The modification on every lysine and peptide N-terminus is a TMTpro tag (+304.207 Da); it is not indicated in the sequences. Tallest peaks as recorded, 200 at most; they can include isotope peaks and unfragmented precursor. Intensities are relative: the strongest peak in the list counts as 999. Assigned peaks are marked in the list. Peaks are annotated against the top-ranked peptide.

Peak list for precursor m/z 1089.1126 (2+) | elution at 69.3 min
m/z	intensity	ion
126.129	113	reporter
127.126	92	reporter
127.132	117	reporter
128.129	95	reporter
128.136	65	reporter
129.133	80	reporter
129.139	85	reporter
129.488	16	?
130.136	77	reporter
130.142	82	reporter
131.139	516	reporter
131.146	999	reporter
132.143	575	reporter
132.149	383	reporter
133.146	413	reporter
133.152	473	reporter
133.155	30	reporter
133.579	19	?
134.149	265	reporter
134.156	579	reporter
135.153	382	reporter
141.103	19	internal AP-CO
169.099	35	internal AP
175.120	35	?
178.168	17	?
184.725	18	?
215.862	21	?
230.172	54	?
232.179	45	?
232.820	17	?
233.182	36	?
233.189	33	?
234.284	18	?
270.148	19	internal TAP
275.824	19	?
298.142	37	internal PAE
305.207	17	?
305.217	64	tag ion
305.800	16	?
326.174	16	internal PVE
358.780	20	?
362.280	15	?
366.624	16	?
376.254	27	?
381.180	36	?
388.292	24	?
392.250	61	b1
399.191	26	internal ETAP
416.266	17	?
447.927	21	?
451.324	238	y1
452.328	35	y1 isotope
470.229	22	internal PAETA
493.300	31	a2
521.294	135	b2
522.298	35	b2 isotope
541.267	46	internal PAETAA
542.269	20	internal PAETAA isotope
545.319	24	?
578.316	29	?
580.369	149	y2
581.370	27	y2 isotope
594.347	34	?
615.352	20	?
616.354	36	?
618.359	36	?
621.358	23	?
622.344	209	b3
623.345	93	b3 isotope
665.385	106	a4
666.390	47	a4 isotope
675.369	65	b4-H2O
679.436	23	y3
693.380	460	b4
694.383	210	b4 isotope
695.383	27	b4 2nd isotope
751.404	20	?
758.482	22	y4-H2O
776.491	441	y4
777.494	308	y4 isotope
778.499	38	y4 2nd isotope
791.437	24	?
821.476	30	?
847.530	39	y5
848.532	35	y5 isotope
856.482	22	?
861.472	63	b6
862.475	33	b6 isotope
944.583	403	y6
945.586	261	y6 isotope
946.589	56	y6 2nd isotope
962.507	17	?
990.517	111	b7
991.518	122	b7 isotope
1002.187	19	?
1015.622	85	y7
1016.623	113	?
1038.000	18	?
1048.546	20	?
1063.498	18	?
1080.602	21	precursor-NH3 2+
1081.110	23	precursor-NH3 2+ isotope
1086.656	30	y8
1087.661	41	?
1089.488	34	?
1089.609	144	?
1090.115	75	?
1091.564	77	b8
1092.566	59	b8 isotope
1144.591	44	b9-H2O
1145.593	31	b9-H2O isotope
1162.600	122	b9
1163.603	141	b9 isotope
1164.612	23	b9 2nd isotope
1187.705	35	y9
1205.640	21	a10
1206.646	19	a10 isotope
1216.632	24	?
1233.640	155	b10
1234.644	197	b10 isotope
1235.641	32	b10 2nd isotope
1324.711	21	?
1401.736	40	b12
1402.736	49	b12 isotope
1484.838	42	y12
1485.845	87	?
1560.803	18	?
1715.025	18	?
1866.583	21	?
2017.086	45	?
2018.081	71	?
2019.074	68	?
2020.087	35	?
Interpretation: SETAPAETAAPAPVEK
Conf.: 0.99
Modifications: only the fixed ones | Formula: C83[13C]14H159N19[15N]4O32 | Precursor error: +10.7 ppm | Bond coverage: 14 of 15 | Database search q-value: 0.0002 | Precursor neutral mass: 2176.211 Da | Order not shown by the fragments: P5-A6

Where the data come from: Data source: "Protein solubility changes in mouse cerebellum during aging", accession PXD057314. organism=Mus musculus. The study examines how protein solubility in mouse cerebellum changes with age, profiling soluble and insoluble (insolubilome) tissue fractions. Samples were pooled in one 18-plex TMT set, and each run is one basic pH reverse phase fraction of that pooled mix. Experimental condition: run type: fraction series; material: cerebellum; fraction: 42. The proteins underwent trypsin digestion. MS/MS on Orbitrap Exploris 480, fragmentation by HCD.